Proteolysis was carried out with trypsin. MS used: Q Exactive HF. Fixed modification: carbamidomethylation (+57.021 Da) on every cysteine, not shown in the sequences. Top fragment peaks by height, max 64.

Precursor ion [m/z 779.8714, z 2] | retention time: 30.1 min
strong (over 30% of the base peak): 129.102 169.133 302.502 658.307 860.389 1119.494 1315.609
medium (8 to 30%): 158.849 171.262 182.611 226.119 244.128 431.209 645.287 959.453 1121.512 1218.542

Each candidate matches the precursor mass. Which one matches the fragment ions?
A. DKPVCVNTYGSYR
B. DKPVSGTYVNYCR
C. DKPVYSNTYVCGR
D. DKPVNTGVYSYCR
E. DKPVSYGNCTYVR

(A)

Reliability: high
Fragment annotation: y9 (1119.49), y11 (1315.61), y11^2 (658.31), y7 (860.39), b2-18 (226.12), y8 (959.45), y10 (1218.54), y5 (645.29), b2 (244.13)